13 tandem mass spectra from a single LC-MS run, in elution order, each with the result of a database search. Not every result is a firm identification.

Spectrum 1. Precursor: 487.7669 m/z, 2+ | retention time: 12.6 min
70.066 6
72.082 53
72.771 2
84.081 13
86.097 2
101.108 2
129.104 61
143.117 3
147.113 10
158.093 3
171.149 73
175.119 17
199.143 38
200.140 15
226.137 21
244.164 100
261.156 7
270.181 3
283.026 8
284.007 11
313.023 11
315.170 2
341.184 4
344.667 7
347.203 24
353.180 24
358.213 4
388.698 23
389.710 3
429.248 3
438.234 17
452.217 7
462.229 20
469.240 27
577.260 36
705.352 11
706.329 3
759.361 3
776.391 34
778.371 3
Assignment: VVAKDDATR [almost certain]
Precursor mass error: -0.0 ppm
Bond coverage: 7 of 8
From protein: Pyruvate kinase (pyk, A0A0H2ZQE0)
Ion assignments:
171.15: a2
72.08: imm V
199.14: b2
577.26: y5
776.39: y7
353.18: y6++
347.20: y3
388.70: y7++
462.23: y4
175.12: y1
438.23: y8++
200.14: AK internal
84.08: imm K-NH3
705.35: y6
344.67: y6-NH3++
341.18: b7-H2O++
759.36: y7-NH3
270.18: b3
158.09: y1-NH3
101.11: imm K

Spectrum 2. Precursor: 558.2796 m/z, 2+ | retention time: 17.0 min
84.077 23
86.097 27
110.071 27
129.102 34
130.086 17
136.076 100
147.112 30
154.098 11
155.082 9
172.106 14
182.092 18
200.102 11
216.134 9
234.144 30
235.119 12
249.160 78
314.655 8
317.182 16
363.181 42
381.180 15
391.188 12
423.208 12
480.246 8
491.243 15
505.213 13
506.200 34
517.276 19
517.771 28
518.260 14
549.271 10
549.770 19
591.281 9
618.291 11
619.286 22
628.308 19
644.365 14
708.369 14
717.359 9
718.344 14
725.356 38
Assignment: QAAHDIVM[+15.9949]SK [almost certain]
Precursor mass error: +0.5 ppm
Bond coverage: 7 of 9
From protein: Aldehyde-alcohol dehydrogenase (adhE, A0A0H2ZM56)
Ion assignments:
506.20: b5-NH3
129.10: y1-H2O
147.11: y1
234.14: y2
110.07: imm H
86.10: imm L/I
619.29: b6-NH3
549.77: p-NH3++
182.09: b2-H2O
130.09: y1-NH3
317.18: y3-CH4SO
381.18: y3
172.11: a2
718.34: b7-NH3
708.37: y6
505.21: b5-H2O
423.21: y7++
200.10: b2
618.29: b6-H2O
549.27: p-H2O++
216.13: y2-H2O
717.36: b7-H2O
480.25: y4

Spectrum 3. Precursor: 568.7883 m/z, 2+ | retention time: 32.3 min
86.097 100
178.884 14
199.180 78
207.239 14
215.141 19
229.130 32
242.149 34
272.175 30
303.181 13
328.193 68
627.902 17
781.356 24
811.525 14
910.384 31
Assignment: IIEEENHPR [highly likely]
Precursor mass error: -0.1 ppm
Bond coverage: 3 of 8
From protein: Phosphotransferase LicD2 (licD2, A0A0H2ZMN9)
Ion assignments:
86.10: imm L/I
199.18: a2
910.38: y7
272.18: y2
781.36: y6

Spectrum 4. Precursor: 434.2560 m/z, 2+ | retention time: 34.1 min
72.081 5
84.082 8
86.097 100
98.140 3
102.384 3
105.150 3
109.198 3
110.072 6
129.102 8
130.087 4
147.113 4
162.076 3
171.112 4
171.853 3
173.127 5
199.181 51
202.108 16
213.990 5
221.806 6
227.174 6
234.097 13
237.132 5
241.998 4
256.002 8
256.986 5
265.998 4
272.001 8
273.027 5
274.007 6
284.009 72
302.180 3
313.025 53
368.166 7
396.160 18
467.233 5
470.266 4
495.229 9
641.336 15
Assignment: LLGNSHVK [more likely than not]
Ion assignments:
86.10: imm L/I
199.18: a2
396.16: GNSH internal
641.34: y6
129.10: y1-H2O
84.08: imm K-NH3
110.07: imm H
227.17: b2
72.08: imm V
470.27: y4
147.11: y1
130.09: y1-NH3

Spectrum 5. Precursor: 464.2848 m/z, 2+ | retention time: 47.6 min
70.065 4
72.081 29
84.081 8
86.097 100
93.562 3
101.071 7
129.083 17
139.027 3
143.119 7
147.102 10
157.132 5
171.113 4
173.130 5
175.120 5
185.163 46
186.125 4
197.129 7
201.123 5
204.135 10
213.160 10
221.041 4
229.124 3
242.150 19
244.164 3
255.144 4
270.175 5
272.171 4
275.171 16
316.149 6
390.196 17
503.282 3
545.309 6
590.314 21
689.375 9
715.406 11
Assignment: IVGLTATPR [highly likely]
Precursor mass error: +0.1 ppm
Bond coverage: 4 of 8
From protein: Type I restriction-modification system, R subunit, putative (SPD_0784, A0A0H2ZP49)
Ion assignments:
86.10: imm L/I
185.16: a2
72.08: imm V
715.41: y7
213.16: b2
143.12: GL-CO internal
545.31: y5
175.12: y1
255.14: y2-NH3
272.17: y2
171.11: GL internal
70.07: imm P

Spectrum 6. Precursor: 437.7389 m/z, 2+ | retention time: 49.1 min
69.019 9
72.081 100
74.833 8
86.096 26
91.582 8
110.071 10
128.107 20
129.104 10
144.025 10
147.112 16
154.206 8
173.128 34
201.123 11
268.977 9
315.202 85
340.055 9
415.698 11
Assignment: VTMDIPAK [more likely than not]
Ion assignments:
72.08: imm V
315.20: y3
173.13: a2
86.10: imm L/I
147.11: y1
201.12: b2
129.10: y1-H2O

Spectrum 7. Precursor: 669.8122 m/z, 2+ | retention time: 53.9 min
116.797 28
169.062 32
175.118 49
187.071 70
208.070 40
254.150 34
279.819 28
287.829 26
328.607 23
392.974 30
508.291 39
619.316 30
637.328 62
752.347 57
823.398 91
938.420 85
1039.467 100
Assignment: EGITDADEYVAR [almost certain]
Precursor mass error: -0.1 ppm
Bond coverage: 8 of 11
From protein: GTPase Der (der, Q04J64)
Ion assignments:
1039.47: y9
823.40: y7
938.42: y8
187.07: b2
637.33: y5
752.35: y6
175.12: y1
508.29: y4
169.06: b2-H2O
619.32: y5-H2O

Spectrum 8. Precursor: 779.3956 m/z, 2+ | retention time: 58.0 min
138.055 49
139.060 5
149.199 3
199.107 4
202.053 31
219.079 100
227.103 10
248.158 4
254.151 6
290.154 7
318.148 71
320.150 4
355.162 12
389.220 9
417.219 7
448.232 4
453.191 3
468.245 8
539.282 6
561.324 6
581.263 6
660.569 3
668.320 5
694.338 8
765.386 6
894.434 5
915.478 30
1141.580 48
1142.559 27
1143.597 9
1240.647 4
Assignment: AM[+15.9949]VVPEPEQLAETK [almost certain]
Precursor mass error: +0.7 ppm
Bond coverage: 7 of 13
From protein: Pneumococcal surface protein A (pspA, A0A0H2ZMX6)
Ion assignments:
219.08: b2
318.15: b3
1141.58: y10
915.48: y8
355.16: PEQ internal
227.10: PE internal
389.22: a4
468.25: PEQL internal
694.34: PEPEQL internal
290.15: a3
417.22: b4
561.32: y5
539.28: PEQLA internal
254.15: b3-CH4SO
668.32: PEQLAE internal
1240.65: y11
199.11: PE-CO internal
248.16: y2
448.23: y4

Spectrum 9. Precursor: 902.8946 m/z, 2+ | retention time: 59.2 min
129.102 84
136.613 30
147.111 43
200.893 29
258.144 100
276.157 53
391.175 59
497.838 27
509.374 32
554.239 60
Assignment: DKEGTFHYSWYDEK [highly likely]
Precursor mass error: +0.3 ppm
Bond coverage: 4 of 13
From protein: 6-phosphogluconate dehydrogenase, decarboxylating (gnd, A0A0H2ZLA5)
Ion assignments:
258.14: y2-H2O
129.10: y1-H2O
554.24: y4
391.18: y3
276.16: y2
147.11: y1

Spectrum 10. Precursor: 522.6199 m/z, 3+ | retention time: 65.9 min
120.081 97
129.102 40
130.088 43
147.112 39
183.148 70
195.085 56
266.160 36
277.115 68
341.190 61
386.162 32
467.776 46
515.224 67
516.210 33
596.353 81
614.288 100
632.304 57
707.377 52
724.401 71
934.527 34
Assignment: QQFEVPIQAAIGHK [highly likely]
Precursor mass error: +1.1 ppm
Bond coverage: 5 of 13
From protein: Elongation factor 4 (lepA, Q04KB7)
Ion assignments:
614.29: b5-H2O
120.08: imm F
596.35: y6
724.40: y7
277.12: FE internal
515.22: b4-H2O
341.19: y3
632.30: b5
707.38: y7-NH3
467.78: y9++
130.09: y1-NH3
129.10: y1-H2O
147.11: y1
266.16: y2-H2O
516.21: b4-NH3

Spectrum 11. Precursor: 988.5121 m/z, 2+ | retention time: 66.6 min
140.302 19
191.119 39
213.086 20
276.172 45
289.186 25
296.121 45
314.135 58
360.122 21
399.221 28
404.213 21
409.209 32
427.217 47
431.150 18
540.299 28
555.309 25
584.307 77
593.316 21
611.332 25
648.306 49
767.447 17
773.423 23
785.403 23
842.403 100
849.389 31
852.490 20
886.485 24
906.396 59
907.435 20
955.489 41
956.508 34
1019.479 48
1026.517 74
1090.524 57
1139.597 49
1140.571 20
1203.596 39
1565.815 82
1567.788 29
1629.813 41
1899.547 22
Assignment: AFKPDTIIALGGGSPM[+15.9949]DAAK [highly likely]
Precursor mass error: +0.6 ppm
Bond coverage: 9 of 19
From protein: Aldehyde-alcohol dehydrogenase (adhE, A0A0H2ZM56)
Ion assignments:
842.40: y10-CH4SO
1565.82: y17-CH4SO
1026.52: y12-CH4SO
906.40: y10
314.14: PDT internal
1090.52: y12
1139.60: y13-CH4SO
648.31: y6
1019.48: y11
427.22: PDTI internal
296.12: PDT-H2O internal
1629.81: y17
955.49: y11-CH4SO
191.12: a2
1203.60: y13
956.51: p-CH4SO++
849.39: y9
540.30: PDTII internal
289.19: y3
773.42: b7
404.21: y4
360.12: PM[+15.9949]D internal

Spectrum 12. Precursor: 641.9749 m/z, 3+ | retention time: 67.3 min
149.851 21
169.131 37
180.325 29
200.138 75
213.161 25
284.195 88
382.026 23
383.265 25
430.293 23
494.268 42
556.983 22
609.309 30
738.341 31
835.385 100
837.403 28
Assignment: NLPVGSDGTFTPEDYVGR [about even]
Ion assignments:
835.39: y7
200.14: a2
494.27: y4
738.34: y6
609.31: y5

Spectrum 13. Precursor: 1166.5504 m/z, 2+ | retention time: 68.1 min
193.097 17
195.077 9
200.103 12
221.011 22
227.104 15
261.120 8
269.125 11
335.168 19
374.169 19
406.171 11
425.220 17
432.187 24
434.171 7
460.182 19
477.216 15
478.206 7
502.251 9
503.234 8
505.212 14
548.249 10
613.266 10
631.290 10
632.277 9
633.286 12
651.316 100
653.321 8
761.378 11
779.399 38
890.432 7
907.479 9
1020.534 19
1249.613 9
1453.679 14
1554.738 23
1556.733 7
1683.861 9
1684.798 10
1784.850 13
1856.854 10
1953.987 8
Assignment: AAGYNATETGFNDLQKPEFMK [highly likely]
Precursor mass error: +0.9 ppm
Bond coverage: 9 of 20
From protein: NADH oxidase (nox, A0A0H2UQZ4)
Ion assignments:
651.32: y5
779.40: y6
1554.74: y13
460.18: b5-NH3
374.17: PEF internal
425.22: y3
227.10: PE internal
477.22: b5
505.21: PEFM internal
1784.85: y15
200.10: b3
406.17: AGYN internal
631.29: b7-H2O
548.25: b6
1249.61: y10
632.28: b7-NH3
907.48: y7
890.43: y7-NH3

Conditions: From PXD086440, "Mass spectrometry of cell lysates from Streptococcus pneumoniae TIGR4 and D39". The study covers Streptococcus pneumoniae TIGR4 and Streptococcus pneumoniae D39. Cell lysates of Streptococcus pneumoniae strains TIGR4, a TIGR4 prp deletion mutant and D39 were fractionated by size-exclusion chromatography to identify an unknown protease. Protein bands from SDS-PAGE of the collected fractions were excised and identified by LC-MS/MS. Recorded for this sample: strain: D39; genotype: wild type; material: cell lysate; extract: size-exclusion fractions 4-5, >10 kDa, SDS-PAGE band. Enzyme: trypsin. Instrument for these spectra: Q Exactive HF.